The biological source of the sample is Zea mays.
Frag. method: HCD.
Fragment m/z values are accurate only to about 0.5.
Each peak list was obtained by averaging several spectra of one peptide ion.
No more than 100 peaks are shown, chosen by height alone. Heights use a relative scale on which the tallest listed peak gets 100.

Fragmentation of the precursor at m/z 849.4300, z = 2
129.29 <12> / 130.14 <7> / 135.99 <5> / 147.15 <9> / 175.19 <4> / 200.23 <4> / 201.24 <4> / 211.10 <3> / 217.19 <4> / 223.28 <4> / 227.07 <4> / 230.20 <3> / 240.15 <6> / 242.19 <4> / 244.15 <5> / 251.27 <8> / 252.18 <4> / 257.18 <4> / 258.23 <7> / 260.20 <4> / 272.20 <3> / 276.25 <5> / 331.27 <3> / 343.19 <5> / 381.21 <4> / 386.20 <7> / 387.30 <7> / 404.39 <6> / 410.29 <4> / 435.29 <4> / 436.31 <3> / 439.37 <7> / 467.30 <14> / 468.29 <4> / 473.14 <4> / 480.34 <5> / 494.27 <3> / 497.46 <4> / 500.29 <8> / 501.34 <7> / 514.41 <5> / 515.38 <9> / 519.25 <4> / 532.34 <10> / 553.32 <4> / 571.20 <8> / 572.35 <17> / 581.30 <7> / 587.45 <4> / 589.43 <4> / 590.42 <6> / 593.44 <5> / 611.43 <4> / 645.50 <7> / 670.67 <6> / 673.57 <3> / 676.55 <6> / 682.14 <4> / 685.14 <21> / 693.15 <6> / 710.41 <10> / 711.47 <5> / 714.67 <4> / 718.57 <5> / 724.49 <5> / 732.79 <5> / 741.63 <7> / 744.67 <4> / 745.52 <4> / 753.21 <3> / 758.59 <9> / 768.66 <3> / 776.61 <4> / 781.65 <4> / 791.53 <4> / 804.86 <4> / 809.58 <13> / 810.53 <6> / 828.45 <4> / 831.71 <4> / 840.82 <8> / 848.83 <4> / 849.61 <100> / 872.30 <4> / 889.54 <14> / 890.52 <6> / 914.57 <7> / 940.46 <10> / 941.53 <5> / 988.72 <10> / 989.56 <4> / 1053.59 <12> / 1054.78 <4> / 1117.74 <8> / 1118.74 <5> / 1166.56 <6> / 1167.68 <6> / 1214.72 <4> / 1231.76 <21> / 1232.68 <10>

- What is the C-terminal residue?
  Lysine (K)

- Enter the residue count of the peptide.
  14 residues.

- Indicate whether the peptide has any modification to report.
  Modifications to report: none.

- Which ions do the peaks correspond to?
  147.15 y(1)
276.25 y(2)
404.39 y(3)
532.34 y(4)
645.50 y(5)
758.59 y(6)
889.54 y(7)
988.72 y(8)
1117.74 y(9)
1231.76 y(10)
685.14 y(11)++
741.63 y(12)++
217.19 b(2)
467.30 b(4)
581.30 b(5)
710.41 b(6)
809.58 b(7)
940.46 b(8)
1053.59 b(9)
1214.72 y(10)-NH3
791.53 b(7)-H2O
553.32 a(5)
840.82 precursor-H2O++
468.29 b(4) iso1
711.47 b(6) iso1
810.53 b(7) iso1
890.52 y(7) iso1
941.53 b(8) iso1
989.56 y(8) iso1
1054.78 b(9) iso1
1118.74 y(9) iso1
1232.68 y(10) iso1

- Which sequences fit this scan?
  * TDLHNEVMLLQQEK	0.99

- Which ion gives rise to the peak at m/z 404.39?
  m/z 404.39: y(3), the last 3 residues (QEK), charge 1+.

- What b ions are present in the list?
  b2, b4, b5, b6, b7, b8 and b9.

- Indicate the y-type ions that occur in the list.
  y1, y2, y3, y4, y5, y6, y7, y8, y9, y10, y11 and y12.